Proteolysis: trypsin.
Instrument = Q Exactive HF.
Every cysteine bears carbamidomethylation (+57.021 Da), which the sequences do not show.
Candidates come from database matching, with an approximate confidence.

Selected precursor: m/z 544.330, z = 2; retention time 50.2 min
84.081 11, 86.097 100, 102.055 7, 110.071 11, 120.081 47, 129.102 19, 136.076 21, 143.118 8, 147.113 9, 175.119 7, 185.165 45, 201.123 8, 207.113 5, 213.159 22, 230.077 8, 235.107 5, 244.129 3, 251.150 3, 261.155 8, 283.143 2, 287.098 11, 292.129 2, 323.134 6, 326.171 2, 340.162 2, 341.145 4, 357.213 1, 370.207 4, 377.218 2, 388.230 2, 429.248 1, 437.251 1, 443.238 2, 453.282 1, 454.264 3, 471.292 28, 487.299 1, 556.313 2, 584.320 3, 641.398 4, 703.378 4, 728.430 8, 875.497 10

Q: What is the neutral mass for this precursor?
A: The expression (m/z − 1.00728) × 2 evaluates to 1086.645 Da.

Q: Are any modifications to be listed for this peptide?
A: Modifications to report: none.

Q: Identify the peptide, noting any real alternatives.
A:
* VLFSGIPLNK (0.99)

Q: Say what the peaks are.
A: 84.081 -> immonium K-NH3, 86.097 -> immonium L/I, 120.081 -> immonium F, 129.102 -> y1-H2O, 147.113 -> y1, 185.165 -> a2, 207.113 -> FS-CO internal, 213.159 -> b2, 235.107 -> FS internal, 244.129 -> y2-NH3, 261.155 -> y2, 292.129 -> FSG internal, 357.213 -> y3-NH3, 429.248 -> b4-H2O, 453.282 -> y4-H2O, 454.264 -> y4-NH3, 471.292 -> y4, 641.398 -> y6, 728.430 -> y7, 875.497 -> y8

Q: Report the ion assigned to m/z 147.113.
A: m/z 147.113: y1, the last residue (K), charge 1+.

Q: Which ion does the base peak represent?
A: The m/z 86.097 peak is immonium L/I, meaning the immonium ion of leucine or isoleucine.

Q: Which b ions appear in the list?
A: b2.